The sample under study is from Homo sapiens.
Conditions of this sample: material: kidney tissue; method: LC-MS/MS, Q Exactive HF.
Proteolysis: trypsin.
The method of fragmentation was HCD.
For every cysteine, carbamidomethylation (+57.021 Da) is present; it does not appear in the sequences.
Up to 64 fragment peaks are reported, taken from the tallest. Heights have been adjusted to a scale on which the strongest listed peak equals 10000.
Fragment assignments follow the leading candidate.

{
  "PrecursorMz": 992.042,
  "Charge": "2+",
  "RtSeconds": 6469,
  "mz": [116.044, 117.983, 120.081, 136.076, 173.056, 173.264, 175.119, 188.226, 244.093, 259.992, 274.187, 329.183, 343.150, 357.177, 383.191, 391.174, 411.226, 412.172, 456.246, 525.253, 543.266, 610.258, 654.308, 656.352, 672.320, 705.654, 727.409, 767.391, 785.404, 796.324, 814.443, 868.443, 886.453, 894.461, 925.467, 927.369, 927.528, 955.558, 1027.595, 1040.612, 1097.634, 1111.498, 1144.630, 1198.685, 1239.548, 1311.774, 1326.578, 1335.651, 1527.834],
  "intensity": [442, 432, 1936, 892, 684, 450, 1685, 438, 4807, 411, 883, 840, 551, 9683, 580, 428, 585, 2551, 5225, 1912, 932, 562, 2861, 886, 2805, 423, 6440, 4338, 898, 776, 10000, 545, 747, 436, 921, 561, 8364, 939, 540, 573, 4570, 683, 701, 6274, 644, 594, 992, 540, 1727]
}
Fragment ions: y(1) +R at 175.119; y(2) +V at 274.187; y(6) at 727.409; y(7) +S at 814.443; y(8) +L at 927.528; y(9) +I at 1040.612; y(10) +G at 1097.634; y(11) +T at 1198.685; y(12) +L at 1311.774; y(14) +DT at 1527.834; b(1) +(carb)-E at 173.056; b(2) +A at 244.093; b(3) +L at 357.177; b(4) +V at 456.246; b(6) +DT at 672.320; b(7) +L at 785.404; b(8) +T at 886.453; b(6)-H2O at 654.308; b(7)-H2O at 767.391; b(8)-H2O at 868.443; b(9)-H2O at 925.467; a(3) at 329.183
Peptide matches:
1. (carb)-EALVDTLTGILSPVQEVR (confidence 99%)
Mods: carbamylation on the N-terminus
Calculated mass: 1982.0684 Da
Intensity explained: 78%
Bonds covered: 13 of 17
From protein: Importin-9 (IPO9, Q96P70)